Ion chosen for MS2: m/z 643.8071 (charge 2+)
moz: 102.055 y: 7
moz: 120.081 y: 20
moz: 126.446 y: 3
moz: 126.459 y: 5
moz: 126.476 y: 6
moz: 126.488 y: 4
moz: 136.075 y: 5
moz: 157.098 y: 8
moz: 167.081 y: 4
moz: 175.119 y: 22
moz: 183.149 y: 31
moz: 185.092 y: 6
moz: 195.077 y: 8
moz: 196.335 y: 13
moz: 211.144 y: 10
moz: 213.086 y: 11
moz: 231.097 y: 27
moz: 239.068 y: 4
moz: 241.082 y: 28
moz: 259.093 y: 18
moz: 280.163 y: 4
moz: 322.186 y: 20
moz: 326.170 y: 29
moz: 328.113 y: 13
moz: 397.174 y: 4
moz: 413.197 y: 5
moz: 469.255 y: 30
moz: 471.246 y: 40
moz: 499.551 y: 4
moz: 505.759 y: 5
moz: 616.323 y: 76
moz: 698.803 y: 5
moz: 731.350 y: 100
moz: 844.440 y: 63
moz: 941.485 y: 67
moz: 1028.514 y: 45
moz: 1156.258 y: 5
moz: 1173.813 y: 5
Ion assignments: [(175.119, "y1"), (322.186, "y2"), (469.255, "y3"), (616.323, "y4"), (731.350, "y5"), (844.440, "y6"), (941.485, "y7"), (471.246, "y7++"), (1028.514, "y8"), (259.093, "b2"), (505.759, "y8-H2O++"), (241.082, "b2-H2O"), (328.113, "b3-H2O"), (102.055, "a1"), (231.097, "a2"), (157.098, "internal SP-CO"), (167.081, "internal SP-H2O"), (183.149, "internal PL-CO"), (185.092, "internal SP"), (211.144, "internal PL"), (326.170, "internal PLD"), (120.081, "F immonium")]
Shortlist:
* EESPLDFFFR | very high, 99%
Modifications: none
Chemical formula: C61H83N13O18
Calculated monoisotopic mass: 1285.5979 Da
Mass error: +1.4 ppm
Explained intensity: 88%
Bond coverage: 8 of 9
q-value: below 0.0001
Protein match: Proteophosphoglycan 5 (SMACR_07096, A0A8S8ZPN1)
Protein positions: 197-206
Protein's organism: Sordaria macrospora
Neutral mass: 1285.600 Da
Order not shown by the fragments: none

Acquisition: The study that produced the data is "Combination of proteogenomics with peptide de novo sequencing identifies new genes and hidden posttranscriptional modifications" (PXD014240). Taxon: Sordaria macrospora. Digestion: trypsin.